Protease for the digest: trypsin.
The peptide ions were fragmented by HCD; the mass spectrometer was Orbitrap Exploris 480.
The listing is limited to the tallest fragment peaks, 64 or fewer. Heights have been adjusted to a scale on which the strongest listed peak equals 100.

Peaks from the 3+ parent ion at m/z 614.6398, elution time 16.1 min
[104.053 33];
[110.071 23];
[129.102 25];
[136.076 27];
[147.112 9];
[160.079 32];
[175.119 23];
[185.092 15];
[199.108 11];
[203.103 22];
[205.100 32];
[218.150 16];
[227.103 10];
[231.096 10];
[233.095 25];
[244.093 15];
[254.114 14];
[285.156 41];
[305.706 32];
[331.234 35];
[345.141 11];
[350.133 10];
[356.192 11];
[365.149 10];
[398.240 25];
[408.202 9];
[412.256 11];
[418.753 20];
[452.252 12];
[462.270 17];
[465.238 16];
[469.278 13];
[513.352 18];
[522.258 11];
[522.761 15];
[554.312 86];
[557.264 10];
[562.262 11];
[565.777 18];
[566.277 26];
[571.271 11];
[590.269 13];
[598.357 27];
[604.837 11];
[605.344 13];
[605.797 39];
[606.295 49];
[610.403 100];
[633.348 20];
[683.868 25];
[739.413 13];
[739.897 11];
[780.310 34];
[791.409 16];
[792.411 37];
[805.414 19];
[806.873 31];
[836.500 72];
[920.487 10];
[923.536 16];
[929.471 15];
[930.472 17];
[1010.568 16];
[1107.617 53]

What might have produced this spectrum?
{"MTDQTGTPSSPEPPKLR": "99%"}

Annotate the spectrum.
y1: 175.119
y4: 513.352
y5: 610.403
y5^2+: 305.706
y7: 836.500
y7^2+: 418.753
y8: 923.536
y8^2+: 462.270
y9: 1010.568
y10: 1107.617
y10^2+: 554.312
y11^2+: 604.837
y12^2+: 633.348
y13^2+: 683.868
y15^2+: 805.414
b2: 233.095
a2: 205.100
internal PS: 185.092
internal TP: 199.108
internal PE: 227.103
internal DQ: 244.093
internal TDQ: 345.141
internal EPPK: 452.252
M immonium: 104.053
y11^2+ iso1: 605.344

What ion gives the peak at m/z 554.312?
The annotation at m/z 554.312 is y10^2+, which stands for the last 10 residues (PSSPEPPKLR), charge 2+.

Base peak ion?
m/z: 610.403 | Ion: y5 | Description: the last 5 residues (PPKLR), charge 1+

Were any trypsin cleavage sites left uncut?
Missed cleavage count: 1; located after K15.

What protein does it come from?
Uncharacterized protein (Amuc_0126, B2ULS6), residues 1 to 17.